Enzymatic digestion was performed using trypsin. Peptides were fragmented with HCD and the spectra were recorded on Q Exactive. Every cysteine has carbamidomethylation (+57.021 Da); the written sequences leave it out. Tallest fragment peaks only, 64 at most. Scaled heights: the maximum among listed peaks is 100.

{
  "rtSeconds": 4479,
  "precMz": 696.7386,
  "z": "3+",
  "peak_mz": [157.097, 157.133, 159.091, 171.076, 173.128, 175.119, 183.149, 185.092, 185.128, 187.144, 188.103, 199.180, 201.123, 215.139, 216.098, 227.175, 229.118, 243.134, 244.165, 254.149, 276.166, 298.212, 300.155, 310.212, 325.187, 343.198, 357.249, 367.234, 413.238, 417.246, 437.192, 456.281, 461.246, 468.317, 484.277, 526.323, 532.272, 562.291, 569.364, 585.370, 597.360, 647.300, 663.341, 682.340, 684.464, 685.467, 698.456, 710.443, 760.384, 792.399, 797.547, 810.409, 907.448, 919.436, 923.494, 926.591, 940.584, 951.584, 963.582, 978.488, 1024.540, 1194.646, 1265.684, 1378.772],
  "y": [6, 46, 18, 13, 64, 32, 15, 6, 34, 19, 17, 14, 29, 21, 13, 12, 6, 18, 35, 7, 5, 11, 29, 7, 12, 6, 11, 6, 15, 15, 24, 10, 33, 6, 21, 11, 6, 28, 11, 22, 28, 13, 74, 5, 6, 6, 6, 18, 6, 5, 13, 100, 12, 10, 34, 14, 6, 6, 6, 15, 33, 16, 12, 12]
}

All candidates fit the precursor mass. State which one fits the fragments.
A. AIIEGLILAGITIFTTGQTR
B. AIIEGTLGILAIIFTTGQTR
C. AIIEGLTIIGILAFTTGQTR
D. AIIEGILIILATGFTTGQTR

Selected: A, AIIEGLILAGITIFTTGQTR. Looking at matched b and y ions, we get 17 for A, 10 for B, 10 for C and 13 for D.

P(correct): 99%
Ions assigned:
ion	m/z
y7+	810.409
y6+	663.341
a2+	157.133
b2+	185.128
y8+	923.494
y4+	461.246
y9+	1024.540
y1+	175.119
int IEG	300.155
b6+	597.360
y5+	562.291
int IT	215.139
b5+	484.277
int IT-CO	187.144
b7+	710.443
int IE	243.134
y11+	1194.646
int IIEG	413.238
int II-CO	199.180
y13+	1378.772
int II	227.175
y12+	1265.684
a6+	569.364
b3+	298.212
a5+	456.281
int AGIT	343.198
b10+	951.584
y2+	276.166
y7-H2O+	792.399